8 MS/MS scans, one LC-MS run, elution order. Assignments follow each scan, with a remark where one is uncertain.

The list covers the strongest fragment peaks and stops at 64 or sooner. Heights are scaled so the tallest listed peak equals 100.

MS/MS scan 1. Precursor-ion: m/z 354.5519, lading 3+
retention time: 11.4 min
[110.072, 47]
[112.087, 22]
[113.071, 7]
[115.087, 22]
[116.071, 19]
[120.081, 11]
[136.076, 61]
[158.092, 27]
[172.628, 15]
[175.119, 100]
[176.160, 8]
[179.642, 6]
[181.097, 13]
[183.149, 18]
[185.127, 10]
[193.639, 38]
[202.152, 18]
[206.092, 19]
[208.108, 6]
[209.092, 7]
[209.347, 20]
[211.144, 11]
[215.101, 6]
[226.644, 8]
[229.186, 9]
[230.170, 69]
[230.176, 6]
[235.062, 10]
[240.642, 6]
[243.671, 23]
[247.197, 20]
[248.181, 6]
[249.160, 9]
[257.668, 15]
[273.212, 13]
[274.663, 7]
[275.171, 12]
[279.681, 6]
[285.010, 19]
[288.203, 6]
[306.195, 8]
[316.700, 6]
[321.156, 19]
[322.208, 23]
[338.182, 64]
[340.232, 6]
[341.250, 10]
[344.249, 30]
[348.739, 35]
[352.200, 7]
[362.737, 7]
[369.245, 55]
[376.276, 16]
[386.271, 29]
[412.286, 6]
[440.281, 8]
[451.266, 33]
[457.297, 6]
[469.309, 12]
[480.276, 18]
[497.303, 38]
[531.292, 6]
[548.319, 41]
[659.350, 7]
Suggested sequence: (+229.16)-RAGPYIR
Confidence in the match: low, 40%
Close rivals: (+229.16)-RAGYPIR - very low, 35%
Precursor neutral mass: 1060.634 Da
Ions assigned (best match): immonium R-NH3 (112.087); immonium Y (136.076); y1-NH3 (158.092); y1 (175.119); b1²⁺ (193.639); tag ion (230.170); b3²⁺ (257.668); y4²⁺ (274.663); y2 (288.203); b4²⁺ (306.195); b1 (386.271); b2-NH3 (440.281); y3 (451.266); b3-NH3 (497.303); y4-NH3 (531.292); y4 (548.319); y6-NH3 (659.350)

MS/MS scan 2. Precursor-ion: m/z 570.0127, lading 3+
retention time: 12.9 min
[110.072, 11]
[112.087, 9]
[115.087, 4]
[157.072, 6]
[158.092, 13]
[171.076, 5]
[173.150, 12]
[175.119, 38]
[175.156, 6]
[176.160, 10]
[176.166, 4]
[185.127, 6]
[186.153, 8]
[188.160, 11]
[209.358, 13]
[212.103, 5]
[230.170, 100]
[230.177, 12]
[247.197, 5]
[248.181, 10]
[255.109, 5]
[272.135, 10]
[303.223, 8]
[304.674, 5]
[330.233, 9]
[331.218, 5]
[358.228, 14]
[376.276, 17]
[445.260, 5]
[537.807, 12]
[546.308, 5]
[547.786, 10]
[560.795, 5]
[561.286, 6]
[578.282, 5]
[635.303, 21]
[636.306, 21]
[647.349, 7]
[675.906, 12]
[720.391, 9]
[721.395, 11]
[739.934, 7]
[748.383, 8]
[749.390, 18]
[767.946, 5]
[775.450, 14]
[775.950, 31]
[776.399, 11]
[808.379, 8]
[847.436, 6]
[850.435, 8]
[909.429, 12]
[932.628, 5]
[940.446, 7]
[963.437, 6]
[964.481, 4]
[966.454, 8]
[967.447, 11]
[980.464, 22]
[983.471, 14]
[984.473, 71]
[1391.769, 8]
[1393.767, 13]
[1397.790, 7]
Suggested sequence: (+229.16)-QSTTEAQK(+229.16)K(+229.16)
Confidence in the match: high, 90%
Explained intensity: 23%
Bonds covered: 6 of 8
Organism: Homo sapiens
Precursor neutral mass: 1707.016 Da
Ions assigned: tag ion (230.170); a1 (330.233); b1 (358.228); y1 (376.276); b2 (445.260); b3 (546.308); y8²⁺ (675.906); b5 (776.399); b6 (847.436); y4 (932.628)

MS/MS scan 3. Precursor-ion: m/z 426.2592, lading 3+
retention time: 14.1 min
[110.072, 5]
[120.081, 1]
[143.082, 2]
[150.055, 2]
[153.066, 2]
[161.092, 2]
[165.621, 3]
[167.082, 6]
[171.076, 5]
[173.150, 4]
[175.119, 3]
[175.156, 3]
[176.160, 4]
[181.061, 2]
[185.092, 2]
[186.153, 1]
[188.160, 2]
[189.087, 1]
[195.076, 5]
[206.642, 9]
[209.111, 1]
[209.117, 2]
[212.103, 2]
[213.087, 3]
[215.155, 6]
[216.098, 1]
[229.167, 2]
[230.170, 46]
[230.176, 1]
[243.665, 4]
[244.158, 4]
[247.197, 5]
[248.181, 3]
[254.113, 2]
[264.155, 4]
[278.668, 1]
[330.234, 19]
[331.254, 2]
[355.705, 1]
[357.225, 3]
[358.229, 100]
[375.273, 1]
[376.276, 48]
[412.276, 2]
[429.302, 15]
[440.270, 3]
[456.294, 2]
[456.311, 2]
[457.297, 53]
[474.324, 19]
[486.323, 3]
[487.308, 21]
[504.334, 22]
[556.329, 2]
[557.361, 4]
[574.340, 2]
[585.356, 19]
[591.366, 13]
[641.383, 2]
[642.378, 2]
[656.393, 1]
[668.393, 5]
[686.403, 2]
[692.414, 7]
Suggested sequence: (+229.16)-QVQTSQK(+229.16)
Confidence in the match: very high, 99%
Explained intensity: 75%
Bonds covered: 6 of 6
Organism: Homo sapiens
Precursor neutral mass: 1275.756 Da
Ions assigned: internal TS-CO (161.092); internal TS-H2O (171.076); internal TS (189.087); internal SQ (216.098); tag ion (230.170); y2-NH3²⁺ (244.158); a1 (330.234); b1 (358.229); y1 (376.276); a2 (429.302); b2-NH3 (440.270); b2 (457.297); y2-H2O (486.323); y2-NH3 (487.308); y2 (504.334); a3 (557.361); y3-NH3 (574.340); b3 (585.356); y3 (591.366); b4-H2O (668.393); b4 (686.403); y4 (692.414)

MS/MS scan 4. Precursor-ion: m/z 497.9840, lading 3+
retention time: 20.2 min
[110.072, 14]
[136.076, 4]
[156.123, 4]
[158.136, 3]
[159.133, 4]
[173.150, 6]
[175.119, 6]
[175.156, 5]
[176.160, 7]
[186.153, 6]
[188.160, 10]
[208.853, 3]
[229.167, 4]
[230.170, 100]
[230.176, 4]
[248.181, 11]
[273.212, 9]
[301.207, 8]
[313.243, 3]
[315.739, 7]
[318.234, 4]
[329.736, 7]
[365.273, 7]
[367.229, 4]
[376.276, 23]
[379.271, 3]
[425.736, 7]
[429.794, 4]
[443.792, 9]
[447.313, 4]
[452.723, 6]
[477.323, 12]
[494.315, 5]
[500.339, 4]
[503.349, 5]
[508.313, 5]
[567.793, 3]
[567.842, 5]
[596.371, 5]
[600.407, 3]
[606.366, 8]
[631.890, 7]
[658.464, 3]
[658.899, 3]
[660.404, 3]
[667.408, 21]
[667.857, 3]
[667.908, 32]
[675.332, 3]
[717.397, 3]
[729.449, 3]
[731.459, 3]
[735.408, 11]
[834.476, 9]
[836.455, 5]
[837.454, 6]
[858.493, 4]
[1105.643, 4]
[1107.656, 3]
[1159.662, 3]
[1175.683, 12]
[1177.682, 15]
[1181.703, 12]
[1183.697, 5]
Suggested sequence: (+229.16)-AK(+229.16)VEETK(+229.16)
Confidence in the match: very high, 99%
Explained intensity: 41%
Bonds covered: 6 of 6
Organism: Homo sapiens
Precursor neutral mass: 1490.930 Da
Ions assigned: tag ion (230.170); a1 (273.212); b1 (301.207); b2²⁺ (329.736); y1 (376.276); b3²⁺ (379.271); b4²⁺ (443.792); y2 (477.323); b5²⁺ (508.313); y6²⁺ (596.371); y3 (606.366); b2 (658.464); y4-H2O (717.397); y4 (735.408); y5 (834.476)

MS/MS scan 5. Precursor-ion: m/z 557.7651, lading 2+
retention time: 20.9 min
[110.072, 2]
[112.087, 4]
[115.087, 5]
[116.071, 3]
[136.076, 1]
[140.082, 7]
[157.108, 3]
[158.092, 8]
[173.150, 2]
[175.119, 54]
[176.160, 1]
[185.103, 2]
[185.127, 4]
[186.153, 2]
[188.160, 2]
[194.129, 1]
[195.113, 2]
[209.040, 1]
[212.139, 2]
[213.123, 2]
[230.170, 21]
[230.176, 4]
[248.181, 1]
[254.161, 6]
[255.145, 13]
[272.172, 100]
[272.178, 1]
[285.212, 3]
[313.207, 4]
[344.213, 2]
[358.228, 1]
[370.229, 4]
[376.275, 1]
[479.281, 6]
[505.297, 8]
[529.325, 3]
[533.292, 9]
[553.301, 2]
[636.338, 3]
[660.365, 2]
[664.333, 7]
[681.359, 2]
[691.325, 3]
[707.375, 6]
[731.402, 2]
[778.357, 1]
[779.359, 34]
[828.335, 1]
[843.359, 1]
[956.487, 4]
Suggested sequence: (+229.16)-M(+15.99)GYMDPR
Confidence in the match: low, 60%
Close rivals: (+229.16)-MGYM(+15.99)DPR - very low, 30%
Organism: Homo sapiens
Precursor neutral mass: 1113.516 Da
Ions assigned (best match): immonium R-NH3 (112.087); immonium Y (136.076); y1-H2O (157.108); y1-NH3 (158.092); y1 (175.119); tag ion (230.170); y2-H2O (254.161); y2-NH3 (255.145); y2 (272.172); b2-CH4SO (370.229); b3-CH4SO (533.292); b4-CH4SO (664.333); b5-CH4SO (779.359); b5 (843.359)

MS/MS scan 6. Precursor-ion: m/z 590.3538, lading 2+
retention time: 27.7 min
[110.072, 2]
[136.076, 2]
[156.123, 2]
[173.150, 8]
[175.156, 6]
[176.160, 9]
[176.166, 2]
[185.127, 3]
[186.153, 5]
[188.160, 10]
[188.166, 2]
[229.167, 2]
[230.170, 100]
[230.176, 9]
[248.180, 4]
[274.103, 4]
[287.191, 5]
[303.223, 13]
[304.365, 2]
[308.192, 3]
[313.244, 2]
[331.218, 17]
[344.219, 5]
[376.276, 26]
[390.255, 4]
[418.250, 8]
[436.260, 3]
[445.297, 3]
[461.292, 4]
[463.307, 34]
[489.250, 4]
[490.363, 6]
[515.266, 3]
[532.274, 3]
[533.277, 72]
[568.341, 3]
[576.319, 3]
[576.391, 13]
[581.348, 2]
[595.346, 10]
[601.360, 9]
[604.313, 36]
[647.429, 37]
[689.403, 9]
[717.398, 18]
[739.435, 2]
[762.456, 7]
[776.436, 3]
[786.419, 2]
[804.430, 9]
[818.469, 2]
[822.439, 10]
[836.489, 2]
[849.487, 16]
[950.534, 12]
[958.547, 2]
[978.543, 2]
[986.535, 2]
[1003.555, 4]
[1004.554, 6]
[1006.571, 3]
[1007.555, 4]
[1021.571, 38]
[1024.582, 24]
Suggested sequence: (+229.16)-TSDALSK(+229.16)
Confidence in the match: very high, 99%
Explained intensity: 65%
Bonds covered: 6 of 6
Organism: Homo sapiens
Precursor neutral mass: 1178.693 Da
Ions assigned: internal AL (185.127); tag ion (230.170); internal SDA (274.103); a1 (303.223); b1 (331.218); y1 (376.276); a2 (390.255); b2 (418.250); y2-H2O (445.297); y2 (463.307); b3-H2O (515.266); b3 (533.277); a4 (576.319); y3 (576.391); precursor-H2O²⁺ (581.348); b4 (604.313); y4 (647.429); a5 (689.403); b5 (717.398); y5 (762.456); a6 (776.436); b6-H2O (786.419); b6 (804.430); y6 (849.487)

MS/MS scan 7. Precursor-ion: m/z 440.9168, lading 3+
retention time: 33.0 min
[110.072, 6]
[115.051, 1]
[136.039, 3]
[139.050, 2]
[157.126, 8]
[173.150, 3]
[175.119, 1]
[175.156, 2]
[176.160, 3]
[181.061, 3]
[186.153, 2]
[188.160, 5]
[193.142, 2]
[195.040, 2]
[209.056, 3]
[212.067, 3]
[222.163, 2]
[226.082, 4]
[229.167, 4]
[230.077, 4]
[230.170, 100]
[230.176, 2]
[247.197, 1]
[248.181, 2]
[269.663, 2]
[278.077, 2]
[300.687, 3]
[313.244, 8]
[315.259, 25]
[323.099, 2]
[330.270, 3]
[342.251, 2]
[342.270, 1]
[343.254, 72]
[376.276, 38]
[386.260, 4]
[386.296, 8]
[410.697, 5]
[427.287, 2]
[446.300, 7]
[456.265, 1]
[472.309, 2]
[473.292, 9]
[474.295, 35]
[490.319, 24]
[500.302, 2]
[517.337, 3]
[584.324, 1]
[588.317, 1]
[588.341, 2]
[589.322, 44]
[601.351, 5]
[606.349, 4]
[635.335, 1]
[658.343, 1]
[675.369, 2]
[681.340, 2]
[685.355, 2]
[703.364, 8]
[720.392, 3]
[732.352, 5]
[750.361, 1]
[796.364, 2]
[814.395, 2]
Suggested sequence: (+229.16)-LMDNQNK(+229.16)
Confidence in the match: very high, 99%
Explained intensity: 73%
Bonds covered: 6 of 6
Organism: Homo sapiens
Precursor neutral mass: 1319.729 Da
Ions assigned: internal DN (230.077); tag ion (230.170); a1 (315.259); b1 (343.254); y1 (376.276); a2 (446.300); y2-H2O (472.309); y2-NH3 (473.292); b2 (474.295); y2 (490.319); b3 (589.322); y3-NH3 (601.351); a4 (675.369); b4-H2O (685.355); b4 (703.364); b5-NH3 (814.395)

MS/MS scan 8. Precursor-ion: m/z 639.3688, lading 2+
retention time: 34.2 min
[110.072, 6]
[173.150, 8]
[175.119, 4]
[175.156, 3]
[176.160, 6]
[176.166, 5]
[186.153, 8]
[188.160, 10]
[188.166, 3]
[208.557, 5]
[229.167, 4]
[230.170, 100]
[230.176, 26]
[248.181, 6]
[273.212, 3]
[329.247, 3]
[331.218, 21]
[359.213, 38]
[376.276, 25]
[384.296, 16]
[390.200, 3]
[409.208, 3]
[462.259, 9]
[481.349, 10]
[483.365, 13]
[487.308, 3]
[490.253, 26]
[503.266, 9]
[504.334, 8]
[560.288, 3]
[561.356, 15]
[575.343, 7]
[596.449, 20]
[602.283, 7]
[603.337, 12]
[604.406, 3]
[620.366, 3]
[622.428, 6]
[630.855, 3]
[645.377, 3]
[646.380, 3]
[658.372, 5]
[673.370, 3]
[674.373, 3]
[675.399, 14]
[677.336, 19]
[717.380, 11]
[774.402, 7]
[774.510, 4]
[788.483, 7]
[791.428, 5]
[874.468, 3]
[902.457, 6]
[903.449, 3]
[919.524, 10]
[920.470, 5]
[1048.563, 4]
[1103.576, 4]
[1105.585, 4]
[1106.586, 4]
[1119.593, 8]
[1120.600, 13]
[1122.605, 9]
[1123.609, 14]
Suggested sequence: (+229.16)-EMLNGQK(+229.16)
Confidence in the match: very high, 99%
Explained intensity: 52%
Bonds covered: 6 of 6
Organism: Homo sapiens
Precursor neutral mass: 1276.723 Da
Ions assigned: tag ion (230.170); a1 (331.218); b1 (359.213); y1 (376.276); a2 (462.259); y2-NH3 (487.308); b2 (490.253); y2 (504.334); y3 (561.356); a3 (575.343); b3 (603.337); precursor-NH3²⁺ (630.855); y4-NH3 (658.372); y4 (675.399); b4 (717.380); b5 (774.402); y5 (788.483); a6 (874.468); b6 (902.457); y6 (919.524)

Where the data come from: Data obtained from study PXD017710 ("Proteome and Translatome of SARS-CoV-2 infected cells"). This one is from Homo sapiens. Peptides were generated by digestion with trypsin. Setup: Q Exactive HF, HCD.